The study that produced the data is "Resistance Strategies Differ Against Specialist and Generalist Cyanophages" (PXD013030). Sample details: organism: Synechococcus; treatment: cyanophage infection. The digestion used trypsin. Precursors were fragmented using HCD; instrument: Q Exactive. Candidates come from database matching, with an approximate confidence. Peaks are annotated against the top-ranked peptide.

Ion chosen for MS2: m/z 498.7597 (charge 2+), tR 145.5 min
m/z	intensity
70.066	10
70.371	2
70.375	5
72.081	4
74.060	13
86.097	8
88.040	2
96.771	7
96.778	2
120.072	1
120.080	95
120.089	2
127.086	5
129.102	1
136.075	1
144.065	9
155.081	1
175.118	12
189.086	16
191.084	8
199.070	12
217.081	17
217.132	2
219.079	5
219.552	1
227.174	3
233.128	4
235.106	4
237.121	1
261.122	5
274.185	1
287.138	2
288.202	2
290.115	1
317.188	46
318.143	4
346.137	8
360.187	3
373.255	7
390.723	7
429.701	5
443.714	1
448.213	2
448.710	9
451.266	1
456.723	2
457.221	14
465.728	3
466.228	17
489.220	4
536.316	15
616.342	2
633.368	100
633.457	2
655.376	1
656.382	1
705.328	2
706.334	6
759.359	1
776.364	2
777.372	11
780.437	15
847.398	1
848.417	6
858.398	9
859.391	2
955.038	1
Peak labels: 175.12 = y(1)+ +R | 274.19 = y(2)+ +V | 373.26 = y(3)+ +V | 536.32 = y(4)+ +Y | 633.37 = y(5)+ +P | 317.19 = y(5)++ | 780.44 = y(6)+ +F | 390.72 = y(6)++ | 217.08 = b(2)+ +DT | 616.34 = y(5)-NH3+ | 199.07 = b(2)-H2O+ | 346.14 = b(3)-H2O+ | 705.33 = b(6)-H2O+ | 88.04 = a(1)+ | 189.09 = a(2)+ | 233.13 = internal-PY-CO | 261.12 = internal-PY | 360.19 = internal-PYV | 70.07 = imm. P | 72.08 = imm. V | 74.06 = imm. T | 120.08 = imm. F | 136.08 = imm. Y
Sequences that fit: {"DTFPYVVR": "confident, 99%"}
Explained intensity: 69%; Backbone bonds with an ion: 6 of 7; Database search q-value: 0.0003; Precursor neutral mass: 995.505 Da; Order not shown by the fragments: D1-T2